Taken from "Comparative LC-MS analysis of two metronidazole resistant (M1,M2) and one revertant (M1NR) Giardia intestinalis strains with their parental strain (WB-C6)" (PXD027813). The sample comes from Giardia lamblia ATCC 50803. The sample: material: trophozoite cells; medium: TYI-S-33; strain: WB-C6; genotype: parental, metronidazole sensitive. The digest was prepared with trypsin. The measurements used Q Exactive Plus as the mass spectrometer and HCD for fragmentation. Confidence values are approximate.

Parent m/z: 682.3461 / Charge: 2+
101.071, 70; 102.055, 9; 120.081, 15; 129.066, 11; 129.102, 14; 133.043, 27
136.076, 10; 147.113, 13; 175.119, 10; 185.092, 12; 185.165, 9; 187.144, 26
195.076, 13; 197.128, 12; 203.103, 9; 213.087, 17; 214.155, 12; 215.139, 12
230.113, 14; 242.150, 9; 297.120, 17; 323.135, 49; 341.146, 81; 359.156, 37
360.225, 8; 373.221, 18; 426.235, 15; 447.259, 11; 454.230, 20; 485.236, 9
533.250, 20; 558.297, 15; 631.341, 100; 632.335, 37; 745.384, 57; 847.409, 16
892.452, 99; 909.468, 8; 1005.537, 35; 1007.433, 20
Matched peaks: y1 = 147.113 | y4 = 360.225 | y5 = 447.259 | y7 = 631.341 | y8 = 745.384 | y9 = 892.452 | y10 = 1005.537 | b3 = 359.156 | y1-H2O = 129.102 | y11-H2O^2 = 558.297 | b2-H2O = 213.087 | b3-H2O = 341.146 | b4-H2O = 454.230 | a1 = 102.055 | a2 = 203.103 | int. PS = 185.092 | int. QI-CO = 214.155 | int. TQ = 230.113 | int. QI = 242.150 | int. PSSGGV = 485.236 | Q immonium = 101.071 | F immonium = 120.081
Sequence: ETQIFNPSSGGVK, 0.99
Mass error: -0.2 ppm | Share of listed intensity explained: 67% | Bonds covered: 7 of 12 | Protein match: Cytosolic Fe-S cluster assembly factor NUBP1 homolog (GL50803_0010969, A0A644F066) | Residues: 254-266 | Taxon: Giardia intestinalis | Observed mass: 1362.678 Da | Order taken from the database: E1-Q3, P7-S8, G10-V12